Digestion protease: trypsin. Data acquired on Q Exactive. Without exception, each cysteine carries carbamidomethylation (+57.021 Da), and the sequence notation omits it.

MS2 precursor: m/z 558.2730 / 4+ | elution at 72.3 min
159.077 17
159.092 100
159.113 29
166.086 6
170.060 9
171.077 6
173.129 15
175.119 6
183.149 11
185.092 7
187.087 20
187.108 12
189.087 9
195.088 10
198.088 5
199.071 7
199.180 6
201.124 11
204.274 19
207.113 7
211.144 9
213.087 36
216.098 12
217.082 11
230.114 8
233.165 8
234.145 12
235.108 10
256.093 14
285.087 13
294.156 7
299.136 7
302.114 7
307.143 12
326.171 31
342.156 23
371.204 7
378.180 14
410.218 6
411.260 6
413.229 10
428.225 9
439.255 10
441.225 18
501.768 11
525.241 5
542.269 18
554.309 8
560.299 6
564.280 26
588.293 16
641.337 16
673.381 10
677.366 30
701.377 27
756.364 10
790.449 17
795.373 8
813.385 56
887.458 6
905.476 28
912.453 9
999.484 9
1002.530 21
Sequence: FGHVFLWDTGASVGDVNGHSK (99%)
Elemental formula: C101H144N28O30; Theoretical neutral mass: 2229.0603 Da; Precursor error: +1.2 ppm; Residues whose order the peaks leave open: F1-H3, D8-T9, G10-A11, S20-K21
Labelled peaks: 159.09 W immonium, 813.39 y8, 159.11 int SV-CO, 701.38 b6, 564.28 y12²⁺, 342.16 b3, 187.09 b2-H2O, 441.23 b4, 542.27 y5, 159.08 int TG, 641.34 y6, 588.29 b5, 234.15 y2, 187.11 int SV, 216.10 int GAS, 217.08 int DT, 673.38 a6, 413.23 a4, 756.36 y7, 195.09 int GH, 999.48 y10, 189.09 int DT-CO, 912.45 y9, 428.23 y4, 230.11 int TGA, 795.37 b15²⁺, 199.07 int DT-H2O, 371.20 y3, 294.16 int GHV, 302.11 int WD, 560.30 a5, 887.46 b7, 410.22 y4-H2O, 198.09 int GAS-H2O, 525.24 y5-NH3